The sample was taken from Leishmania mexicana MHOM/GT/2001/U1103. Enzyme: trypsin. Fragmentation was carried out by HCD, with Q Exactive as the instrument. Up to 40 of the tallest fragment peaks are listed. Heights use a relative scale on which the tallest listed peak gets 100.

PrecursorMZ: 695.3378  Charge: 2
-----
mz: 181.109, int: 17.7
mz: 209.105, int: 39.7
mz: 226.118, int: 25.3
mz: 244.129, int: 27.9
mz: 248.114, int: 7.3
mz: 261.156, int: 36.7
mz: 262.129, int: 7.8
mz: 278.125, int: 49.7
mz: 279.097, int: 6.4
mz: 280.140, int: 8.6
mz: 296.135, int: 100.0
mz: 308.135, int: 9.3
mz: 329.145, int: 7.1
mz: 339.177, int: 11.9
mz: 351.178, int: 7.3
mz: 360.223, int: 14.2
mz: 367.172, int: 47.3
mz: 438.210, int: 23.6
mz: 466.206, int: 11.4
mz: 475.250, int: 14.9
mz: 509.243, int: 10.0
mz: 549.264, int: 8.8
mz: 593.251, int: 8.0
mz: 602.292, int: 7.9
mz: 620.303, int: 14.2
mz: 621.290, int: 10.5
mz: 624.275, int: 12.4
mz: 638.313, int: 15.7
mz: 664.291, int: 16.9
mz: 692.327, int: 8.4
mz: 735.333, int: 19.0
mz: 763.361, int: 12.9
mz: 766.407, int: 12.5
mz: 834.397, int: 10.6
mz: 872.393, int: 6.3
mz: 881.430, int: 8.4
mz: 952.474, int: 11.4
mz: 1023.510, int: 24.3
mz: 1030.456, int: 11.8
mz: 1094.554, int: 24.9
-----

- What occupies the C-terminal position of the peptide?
  K, that is, lysine.

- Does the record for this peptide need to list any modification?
  No, none.

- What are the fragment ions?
  internal AH-CO 181.109, internal AH 209.105, y2-NH3 244.129, y2 261.156, b3-H2O 278.125, internal YD 279.097, internal AHA 280.140, b3 296.135, internal DVN 329.145, a4 339.177, internal AHAA 351.178, y3 360.223, b4 367.172, b5 438.210, y4 475.250, b6 509.243, y5-H2O 620.303, y5-NH3 621.290, b7 624.275, y5 638.313, b8-NH3 735.333, y6 766.407, y7 881.430, y8 952.474, y9 1023.510, b10 1030.456, y10 1094.554

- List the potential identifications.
    SAHAAADKYDVNK: 90%

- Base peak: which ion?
  m/z 296.135, ion b3, the first 3 residues (SAH), charge 1+.

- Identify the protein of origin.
  40S ribosomal protein S8 (LMXM_24_2070, E9AX53), residues 141 to 153.

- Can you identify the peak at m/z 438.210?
  m/z 438.210 = b5; the first 5 residues (SAHAA), charge 1+.